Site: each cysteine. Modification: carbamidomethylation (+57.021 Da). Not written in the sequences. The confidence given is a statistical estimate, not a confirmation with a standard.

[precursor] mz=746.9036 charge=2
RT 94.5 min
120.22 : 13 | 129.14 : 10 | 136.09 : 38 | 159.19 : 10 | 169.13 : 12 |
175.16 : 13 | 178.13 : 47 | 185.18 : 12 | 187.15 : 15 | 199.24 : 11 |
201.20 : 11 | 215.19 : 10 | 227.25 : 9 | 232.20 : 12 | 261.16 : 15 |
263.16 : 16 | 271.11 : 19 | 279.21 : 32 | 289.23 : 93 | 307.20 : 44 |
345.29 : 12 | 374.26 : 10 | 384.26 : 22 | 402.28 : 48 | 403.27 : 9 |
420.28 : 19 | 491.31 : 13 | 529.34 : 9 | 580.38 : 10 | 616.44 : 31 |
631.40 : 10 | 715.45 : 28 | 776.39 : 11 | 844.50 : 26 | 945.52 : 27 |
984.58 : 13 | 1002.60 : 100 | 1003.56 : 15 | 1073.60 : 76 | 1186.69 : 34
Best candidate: (+42.01)-YTLAGTEVSALLGR
Assignment confidence: very likely
Mods: acetylation on the N-terminus | Elemental formula: C66H109N17O22 | Calculated mass: 1491.7933 Da | Explained intensity: 79% | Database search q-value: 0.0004 | Order not fixed by the main ion series: Y1-T2, A10-L11
Matched peaks:
120.22 : 13 = ? | 129.14 : 10 = ? | 136.09 : 38 = imm. Y | 159.19 : 10 = ? | 169.13 : 12 = ? |
175.16 : 13 = y1 | 178.13 : 47 = a1 | 185.18 : 12 = ? | 187.15 : 15 = ? | 199.24 : 11 = ? |
201.20 : 11 = ? | 215.19 : 10 = y2-NH3 | 227.25 : 9 = ? | 232.20 : 12 = y2 | 261.16 : 15 = ? |
263.16 : 16 = ? | 271.11 : 19 = ? | 279.21 : 32 = a2 | 289.23 : 93 = b2-H2O | 307.20 : 44 = b2 |
345.29 : 12 = y3 | 374.26 : 10 = ? | 384.26 : 22 = ? | 402.28 : 48 = b3-H2O | 403.27 : 9 = b3-H2O iso1 |
420.28 : 19 = b3 | 491.31 : 13 = b4 | 529.34 : 9 = y5 | 580.38 : 10 = ? | 616.44 : 31 = y6 |
631.40 : 10 = b6-H2O | 715.45 : 28 = y7 | 776.39 : 11 = ? | 844.50 : 26 = y8 | 945.52 : 27 = y9 |
984.58 : 13 = y10-H2O | 1002.60 : 100 = y10 | 1003.56 : 15 = y10 iso1 | 1073.60 : 76 = y11 | 1186.69 : 34 = y12

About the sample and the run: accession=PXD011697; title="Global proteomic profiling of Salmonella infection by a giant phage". Recorded for this sample: organism: Salmonella enterica serovar Typhimurium; material: cells; medium: M9CA medium with glucose. Digestion was done with trypsin. The mass spectrometer used for acquisition was Orbitrap Fusion Lumos. The fragment scans are low resolution (about ±0.5 m/z).